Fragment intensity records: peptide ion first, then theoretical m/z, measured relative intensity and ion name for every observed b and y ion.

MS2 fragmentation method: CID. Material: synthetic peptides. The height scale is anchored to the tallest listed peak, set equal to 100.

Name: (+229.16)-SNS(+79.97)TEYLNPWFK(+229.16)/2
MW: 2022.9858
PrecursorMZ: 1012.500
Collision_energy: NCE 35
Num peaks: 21
317.202 2 b(1)
376.276 25 y(1)
431.245 5 b(2)
523.344 16 y(2)
709.423 7 y(3)
797.381 2 y(10)^2
806.476 100 y(4)
828.334 14 b(5)
854.403 2 y(11)^2
920.519 41 y(5)
991.397 16 b(6)
1033.603 14 y(6)
1104.481 19 b(7)
1196.667 24 y(7)
1218.524 41 b(8)
1315.577 2 b(9)
1325.709 8 y(8)
1426.757 24 y(9)
1501.656 4 b(10)
1593.755 2 y(10)
1648.725 8 b(11)

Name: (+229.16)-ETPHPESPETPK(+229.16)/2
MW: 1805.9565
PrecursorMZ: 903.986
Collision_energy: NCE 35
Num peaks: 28
359.213 14 b(1)
376.276 12 y(1)
460.260 33 b(2)
473.328 46 y(2)
552.780 1 b(8)^2
557.313 7 b(3)
574.376 22 y(3)
617.301 10 b(9)^2
625.833 9 y(9)^2
667.825 7 b(10)^2
674.359 7 y(10)^2
694.372 69 b(4)
703.419 7 y(4)
716.351 2 b(11)^2
724.883 10 y(11)^2
791.425 2 b(5)
800.472 45 y(5)
887.504 30 y(6)
920.468 21 b(6)
1007.500 14 b(7)
1016.546 6 y(7)
1113.599 100 y(8)
1233.595 23 b(9)
1250.658 5 y(9)
1334.643 8 b(10)
1347.711 33 y(10)
1431.695 1 b(11)
1448.758 5 y(11)

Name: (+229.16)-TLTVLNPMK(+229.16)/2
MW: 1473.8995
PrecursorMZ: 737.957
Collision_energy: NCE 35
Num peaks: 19
331.218 17 b(1)
359.710 1 y(4)^2
376.276 29 y(1)
416.252 4 y(5)^2
444.302 21 b(2)
507.316 7 y(2)
545.350 40 b(3)
572.852 2 y(8)^2
604.369 100 y(3)
644.418 43 b(4)
718.412 51 y(4)
757.502 46 b(5)
831.496 51 y(5)
871.545 65 b(6)
930.564 21 y(6)
968.598 3 b(7)
1031.612 26 y(7)
1099.638 8 b(8)
1144.696 13 y(8)

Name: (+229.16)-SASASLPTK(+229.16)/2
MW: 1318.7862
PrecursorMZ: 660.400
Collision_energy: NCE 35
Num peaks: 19
317.202 9 b(1)
344.234 1 y(4)^2
376.276 27 y(1)
388.239 10 b(2)
466.784 1 y(7)^2
475.271 14 b(3)
477.323 6 y(2)
502.303 2 y(8)^2
546.308 20 b(4)
574.376 100 y(3)
633.341 46 b(5)
687.460 15 y(4)
746.425 47 b(6)
774.492 20 y(5)
843.477 3 b(7)
845.529 13 y(6)
932.561 15 y(7)
944.525 8 b(8)
1003.599 10 y(8)

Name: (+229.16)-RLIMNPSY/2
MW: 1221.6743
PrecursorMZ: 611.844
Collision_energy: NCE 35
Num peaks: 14
182.081 1 y(1)
269.113 6 y(2)
366.166 21 y(3)
372.244 3 b(4)^2
386.271 5 b(1)
429.265 29 b(5)^2
477.791 31 b(6)^2
480.209 4 y(4)
499.355 7 b(2)
521.307 100 b(7)^2
743.480 13 b(4)
837.417 1 y(7)
857.523 47 b(5)
1041.608 4 b(7)

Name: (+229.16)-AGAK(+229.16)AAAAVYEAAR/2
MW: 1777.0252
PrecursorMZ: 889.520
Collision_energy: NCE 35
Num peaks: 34
301.207 6 b(1)
317.193 17 y(3)
358.229 7 b(2)
429.266 11 b(3)
446.236 6 y(4)
500.321 27 b(7)^2
535.840 50 b(8)^2
585.374 68 b(9)^2
609.299 12 y(5)
666.906 41 b(10)^2
675.391 13 y(11)^2
708.367 13 y(6)
710.909 8 y(12)^2
731.427 100 b(11)^2
739.420 67 y(13)^2
766.945 59 b(12)^2
779.405 21 y(7)
786.524 43 b(4)
802.464 52 b(13)^2
850.442 32 y(8)
857.561 31 b(5)
921.479 35 y(9)
928.598 26 b(6)
992.516 48 y(10)
999.635 28 b(7)
1070.672 32 b(8)
1169.741 35 b(9)
1332.804 13 b(10)
1349.774 15 y(11)
1420.811 5 y(12)
1461.847 34 b(11)
1477.832 30 y(13)
1532.884 12 b(12)
1603.921 28 b(13)

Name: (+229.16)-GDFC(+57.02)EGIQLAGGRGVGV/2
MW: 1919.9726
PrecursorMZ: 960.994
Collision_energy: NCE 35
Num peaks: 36
287.192 5 b(1)
331.198 5 y(4)
402.219 61 b(2)
457.264 5 y(10)^2
487.299 5 y(5)
513.806 2 y(11)^2
542.317 2 y(12)^2
544.320 7 y(6)
549.287 12 b(3)
601.342 29 y(7)
606.838 2 y(13)^2
672.379 29 y(8)
709.318 31 b(4)
760.388 8 y(15)^2
785.463 27 y(9)
795.898 68 b(13)^2
817.901 5 y(16)^2
824.409 24 b(14)^2
838.360 90 b(5)
873.943 41 b(15)^2
895.382 56 b(6)
902.454 36 b(16)^2
913.521 34 y(10)
1008.466 36 b(7)
1026.605 19 y(11)
1083.627 100 y(12)
1136.524 54 b(8)
1212.670 22 y(13)
1249.608 34 b(9)
1320.646 36 b(10)
1372.700 20 y(14)
1377.667 10 b(11)
1434.688 5 b(12)
1519.769 58 y(15)
1634.796 5 y(16)
1746.880 3 b(15)

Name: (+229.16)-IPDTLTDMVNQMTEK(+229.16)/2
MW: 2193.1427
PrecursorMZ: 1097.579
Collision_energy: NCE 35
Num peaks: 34
343.254 27 b(1)
376.276 43 y(1)
440.307 1 b(2)
505.318 14 y(2)
555.334 45 b(3)
605.312 1 y(8)^2
606.366 19 y(3)
656.382 8 b(4)
662.826 2 y(9)^2
713.349 2 y(10)^2
737.406 20 y(4)
769.466 13 b(5)
820.415 2 y(12)^2
865.465 17 y(5)
870.513 17 b(6)
877.929 2 y(13)^2
926.455 44 y(14)^2
979.508 51 y(6)
985.540 71 b(7)
1078.576 36 y(7)
1116.581 16 b(8)
1209.617 70 y(8)
1215.649 22 b(9)
1324.644 18 y(9)
1329.692 12 b(10)
1425.692 29 y(10)
1457.751 11 b(11)
1538.776 9 y(11)
1588.791 10 b(12)
1639.823 52 y(12)
1689.839 5 b(13)
1754.850 2 y(13)
1818.881 14 b(14)
1851.903 100 y(14)

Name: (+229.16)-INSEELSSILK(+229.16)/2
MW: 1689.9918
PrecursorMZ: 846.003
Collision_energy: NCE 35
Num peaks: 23
343.254 35 b(1)
376.276 95 y(1)
457.297 24 b(2)
489.360 76 y(2)
544.329 16 b(3)
574.342 1 y(8)^2
602.444 29 y(3)
617.858 3 y(9)^2
673.372 53 b(4)
674.880 5 y(10)^2
689.476 51 y(4)
776.508 75 y(5)
802.414 100 b(5)
889.592 62 y(6)
915.498 59 b(6)
1002.531 41 b(7)
1018.635 48 y(7)
1089.562 29 b(8)
1147.677 23 y(8)
1202.647 30 b(9)
1234.709 28 y(9)
1315.731 54 b(10)
1348.752 59 y(10)